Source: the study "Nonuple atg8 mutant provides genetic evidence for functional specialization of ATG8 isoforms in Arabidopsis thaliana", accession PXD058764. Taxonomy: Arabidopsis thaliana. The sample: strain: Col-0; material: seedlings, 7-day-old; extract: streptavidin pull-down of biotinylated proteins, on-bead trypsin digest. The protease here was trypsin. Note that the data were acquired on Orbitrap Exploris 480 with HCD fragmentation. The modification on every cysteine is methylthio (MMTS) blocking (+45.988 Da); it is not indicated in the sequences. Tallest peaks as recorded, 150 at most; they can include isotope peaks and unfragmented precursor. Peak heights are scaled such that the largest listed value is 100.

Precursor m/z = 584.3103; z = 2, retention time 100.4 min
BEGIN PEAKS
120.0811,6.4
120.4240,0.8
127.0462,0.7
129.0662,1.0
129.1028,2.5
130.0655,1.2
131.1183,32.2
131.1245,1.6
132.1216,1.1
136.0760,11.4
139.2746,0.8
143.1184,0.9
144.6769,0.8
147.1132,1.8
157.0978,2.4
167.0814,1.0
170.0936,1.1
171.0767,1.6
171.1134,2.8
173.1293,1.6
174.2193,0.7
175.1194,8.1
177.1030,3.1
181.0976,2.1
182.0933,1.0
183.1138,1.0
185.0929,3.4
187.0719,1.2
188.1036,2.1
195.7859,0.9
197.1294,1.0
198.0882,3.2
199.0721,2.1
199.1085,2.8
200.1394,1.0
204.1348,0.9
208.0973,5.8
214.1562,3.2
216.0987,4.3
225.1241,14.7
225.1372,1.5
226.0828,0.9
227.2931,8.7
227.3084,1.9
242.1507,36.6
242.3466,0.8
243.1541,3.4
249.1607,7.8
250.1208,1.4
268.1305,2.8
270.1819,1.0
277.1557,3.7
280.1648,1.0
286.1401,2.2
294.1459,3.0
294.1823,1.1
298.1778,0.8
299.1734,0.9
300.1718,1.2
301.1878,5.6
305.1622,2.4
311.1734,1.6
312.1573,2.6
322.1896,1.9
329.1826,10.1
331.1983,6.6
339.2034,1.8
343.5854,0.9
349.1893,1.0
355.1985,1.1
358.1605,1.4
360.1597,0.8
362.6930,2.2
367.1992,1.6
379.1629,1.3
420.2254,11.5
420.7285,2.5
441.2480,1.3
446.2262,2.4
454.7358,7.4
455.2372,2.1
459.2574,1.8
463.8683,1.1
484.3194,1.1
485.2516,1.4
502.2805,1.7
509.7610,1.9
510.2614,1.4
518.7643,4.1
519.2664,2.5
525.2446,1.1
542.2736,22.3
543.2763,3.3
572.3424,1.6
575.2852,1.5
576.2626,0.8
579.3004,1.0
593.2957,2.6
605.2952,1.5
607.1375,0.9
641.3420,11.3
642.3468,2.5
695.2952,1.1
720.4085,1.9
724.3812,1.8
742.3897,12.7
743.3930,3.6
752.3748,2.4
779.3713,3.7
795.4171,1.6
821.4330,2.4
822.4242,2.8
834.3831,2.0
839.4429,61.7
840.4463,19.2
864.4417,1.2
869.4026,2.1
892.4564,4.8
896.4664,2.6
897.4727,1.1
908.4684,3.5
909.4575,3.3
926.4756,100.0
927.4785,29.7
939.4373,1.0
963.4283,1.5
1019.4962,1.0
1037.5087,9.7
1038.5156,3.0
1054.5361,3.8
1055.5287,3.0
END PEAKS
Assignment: LQSPTVGYFR
Certainty: almost certain, 99%
Next best: -
Modified residues: none | Share of listed intensity explained: 74% | Cleavages seen: 9 of 9 | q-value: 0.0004 | Measured neutral mass: 1166.606 Da | Specificity: one end was not made by the enzyme
Peak labels:
y8: 926.4756
y7: 839.4429
b2: 242.1507
y8 isotope: 927.4785
y4: 542.2736
y7 isotope: 840.4463
b2-NH3: 225.1241
y6: 742.3897
y7++: 420.2254
immonium Y: 136.0760
y5: 641.3420
b3: 329.1826
y9-NH3: 1037.5087
y1: 175.1194
y8-H2O++: 454.7358
immonium F: 120.0811
a3: 301.1878
int(QS): 216.0987
y9-H2O++: 518.7643
y9: 1054.5361
y6 isotope: 743.3930
y8-H2O: 908.4684
int(SP): 185.0929
b2 isotope: 243.1541
y4 isotope: 543.2763
y8-NH3: 909.4575
a2: 214.1562
int(QS-H2O): 198.0882
y9-NH3 isotope: 1038.5156
int(PT): 199.1085
int(SPT-H2O): 268.1305
int(PT-CO): 171.1134
y7-NH3: 822.4242
b3-NH3: 312.1573
y9-H2O++ isotope: 519.2664
y5 isotope: 642.3468
int(VG-CO): 129.1028
y7++ isotope: 420.7285
y2-NH3: 305.1622
int(VG): 157.0978
y7-H2O: 821.4330
y6-H2O++: 362.6930
int(SPT): 286.1401
int(QS-CO): 188.1036
int(PT-H2O): 181.0976
y8-H2O++ isotope: 455.2372
y2: 322.1896
y6-H2O: 724.3812
b3-H2O: 311.1734
y3: 485.2516
y4-NH3: 525.2446
int(PTVG): 355.1985
int(SP-H2O): 167.0814
int(PTV-H2O): 280.1648
int(PTV): 298.1778